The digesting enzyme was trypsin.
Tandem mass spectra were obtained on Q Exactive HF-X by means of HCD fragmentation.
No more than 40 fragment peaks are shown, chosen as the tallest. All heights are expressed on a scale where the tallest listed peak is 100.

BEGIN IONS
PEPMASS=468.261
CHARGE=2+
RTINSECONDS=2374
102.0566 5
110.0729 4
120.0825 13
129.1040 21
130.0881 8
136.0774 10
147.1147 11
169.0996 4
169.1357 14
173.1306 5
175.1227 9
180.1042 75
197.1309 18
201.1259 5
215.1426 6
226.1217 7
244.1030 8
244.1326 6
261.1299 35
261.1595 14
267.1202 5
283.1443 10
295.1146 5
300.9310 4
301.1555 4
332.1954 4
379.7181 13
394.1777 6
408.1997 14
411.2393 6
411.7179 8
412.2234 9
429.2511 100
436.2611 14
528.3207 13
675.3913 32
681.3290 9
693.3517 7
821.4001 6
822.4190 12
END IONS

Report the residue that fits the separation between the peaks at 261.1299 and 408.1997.
The difference is 147.0698, which corresponds to phenylalanine (F), residue mass 147.0684.

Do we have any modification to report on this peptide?
Yes. What should be reported: oxidation on M2.

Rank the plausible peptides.
1. LM[Oxidation]FVPANK: 99%

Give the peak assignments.
ion	m/z
immonium F	120.0825
y1-H2O	129.1040
y1-NH3	130.0881
y1	147.1147
int. PA	169.0996
b2-CH4SO	197.1309
y2-NH3	244.1326
b2	261.1299
y2	261.1595
int. M[Oxidation]F-CO	267.1202
int. PAN	283.1443
int. M[Oxidation]F	295.1146
y3	332.1954
y7-CH4SO++	379.7181
b3	408.1997
y4-H2O	411.2393
y7++	411.7179
y4-NH3	412.2234
y4	429.2511
precursor-CH4SO++	436.2611
y5	528.3207
y6	675.3913

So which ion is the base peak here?
The peak at m/z 429.2511 is the ion y4, which here means the last 4 residues (PANK), charge 1+.

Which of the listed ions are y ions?
y1, y2, y3, y4, y5, y6 and y7.

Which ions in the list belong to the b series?
b2 and b3.

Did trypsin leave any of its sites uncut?
None.